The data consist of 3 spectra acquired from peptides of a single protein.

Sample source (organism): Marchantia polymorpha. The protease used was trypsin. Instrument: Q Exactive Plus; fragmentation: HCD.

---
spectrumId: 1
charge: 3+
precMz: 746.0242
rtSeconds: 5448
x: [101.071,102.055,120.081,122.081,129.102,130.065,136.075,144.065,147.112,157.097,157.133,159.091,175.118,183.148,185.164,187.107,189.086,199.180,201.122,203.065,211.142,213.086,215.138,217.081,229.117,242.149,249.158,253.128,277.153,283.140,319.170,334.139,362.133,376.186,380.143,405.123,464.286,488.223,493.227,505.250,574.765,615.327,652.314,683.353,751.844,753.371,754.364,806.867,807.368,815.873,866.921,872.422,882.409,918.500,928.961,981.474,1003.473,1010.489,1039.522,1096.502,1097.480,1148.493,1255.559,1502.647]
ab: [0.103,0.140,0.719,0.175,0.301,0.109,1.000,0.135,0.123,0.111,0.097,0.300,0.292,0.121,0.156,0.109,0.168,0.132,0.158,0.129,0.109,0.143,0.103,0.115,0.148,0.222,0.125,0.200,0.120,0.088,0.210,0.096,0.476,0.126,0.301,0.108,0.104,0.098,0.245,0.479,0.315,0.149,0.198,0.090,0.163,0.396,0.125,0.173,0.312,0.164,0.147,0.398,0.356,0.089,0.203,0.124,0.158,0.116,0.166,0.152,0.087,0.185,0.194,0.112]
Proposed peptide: DTYLLQYDKDVETFWGSR
Est. probability: 0.99
Assigned peaks: imm(Y) 136.075; imm(F) 120.081; y4 505.250; b3-H2O 362.133; y14(2+) 872.422; y6 753.371; y7 882.409; y13-NH3(2+) 807.368; b3 380.143; imm(W) 159.091; y1 175.118; b4 493.227; internal LQ 242.149; y3 319.170; y15(2+) 928.961; y4(2+) 253.128; y5 652.314; y13-H2O(2+) 806.867; a2 189.086; y13(2+) 815.873; y12(2+) 751.844; internal VE-CO 201.122; y9 1096.502; internal VE 229.117; imm(E) 102.055; internal YL-CO 249.158; y8 981.474; internal YL 277.153; y16(2+) 1010.489; b2 217.081; imm(Q) 101.071; y4-NH3 488.223

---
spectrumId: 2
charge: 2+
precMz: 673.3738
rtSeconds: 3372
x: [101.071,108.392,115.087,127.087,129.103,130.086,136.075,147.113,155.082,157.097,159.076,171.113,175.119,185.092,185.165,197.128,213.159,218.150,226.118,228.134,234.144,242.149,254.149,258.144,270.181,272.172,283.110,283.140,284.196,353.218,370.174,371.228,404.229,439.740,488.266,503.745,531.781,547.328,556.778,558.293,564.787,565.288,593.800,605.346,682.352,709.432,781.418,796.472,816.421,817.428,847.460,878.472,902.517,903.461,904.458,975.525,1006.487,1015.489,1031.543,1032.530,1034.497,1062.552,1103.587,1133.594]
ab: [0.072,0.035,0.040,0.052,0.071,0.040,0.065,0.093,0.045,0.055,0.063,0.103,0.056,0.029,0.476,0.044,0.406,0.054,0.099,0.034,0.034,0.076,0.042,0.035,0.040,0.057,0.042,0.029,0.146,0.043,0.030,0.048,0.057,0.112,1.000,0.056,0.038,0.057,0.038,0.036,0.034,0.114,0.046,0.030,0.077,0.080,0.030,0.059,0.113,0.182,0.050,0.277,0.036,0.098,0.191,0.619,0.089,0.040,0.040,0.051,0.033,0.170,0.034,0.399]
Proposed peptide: LVASPPVYTATAR
Est. probability: 0.90
Assigned peaks: y9(2+) 488.266; y9 975.525; a2 185.165; b2 213.159; y11 1133.594; y8 878.472; y10 1062.552; b3 284.196; y8(2+) 439.740; internal VA 171.113; y6 682.352; imm(Y) 136.075; internal AS 159.076; b6-H2O 547.328; y1 175.119; internal SP-CO 157.097; b4 371.228; internal PV 197.128; b4-H2O 353.218; y10(2+) 531.781; y11-H2O(2+) 558.293; internal VAS 258.144; y7 781.418; internal SP 185.092

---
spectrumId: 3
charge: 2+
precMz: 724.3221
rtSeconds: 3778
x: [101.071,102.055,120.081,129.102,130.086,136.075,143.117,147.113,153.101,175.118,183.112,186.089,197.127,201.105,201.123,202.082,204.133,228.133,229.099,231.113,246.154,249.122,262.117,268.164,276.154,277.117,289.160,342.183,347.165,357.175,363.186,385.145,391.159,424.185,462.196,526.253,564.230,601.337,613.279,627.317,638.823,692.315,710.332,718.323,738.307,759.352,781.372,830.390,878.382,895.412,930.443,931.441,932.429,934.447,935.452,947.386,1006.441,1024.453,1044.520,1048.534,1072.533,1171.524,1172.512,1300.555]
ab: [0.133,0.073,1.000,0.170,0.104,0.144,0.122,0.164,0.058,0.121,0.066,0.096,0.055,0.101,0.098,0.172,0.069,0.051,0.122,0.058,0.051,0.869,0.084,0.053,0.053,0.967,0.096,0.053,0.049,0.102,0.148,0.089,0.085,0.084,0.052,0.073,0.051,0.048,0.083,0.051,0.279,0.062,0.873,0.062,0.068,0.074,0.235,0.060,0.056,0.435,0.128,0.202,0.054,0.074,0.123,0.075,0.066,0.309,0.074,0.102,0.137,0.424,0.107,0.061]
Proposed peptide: FEFENAPSYSEK
Est. probability: 0.99
Assigned peaks: imm(F) 120.081; b2 277.117; y6 710.332; a2 249.122; y8 895.412; y10 1171.524; y9 1024.453; y7 781.372; y1-H2O 129.102; y1 147.113; y3 363.186; imm(Y) 136.075; y1-NH3 130.086; internal FEN 391.159; b3 424.185; y5 613.279; imm(E) 102.055; y4 526.253; b6 738.307; y9-H2O 1006.441; y6-H2O 692.315; y11 1300.555; y8-NH3 878.382; y2 276.154; internal FENA 462.196; internal PSYSE 564.230

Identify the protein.
Tocopherol cyclase (AXG93_1276s1130, A0A176WFK2).

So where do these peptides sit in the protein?
LVASPPVYTATAR (51-63), DTYLLQYDKDVETFWGSR (140-157), FEFENAPSYSEK (274-285).

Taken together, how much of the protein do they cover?
They cover 43 of 479 residues (9%).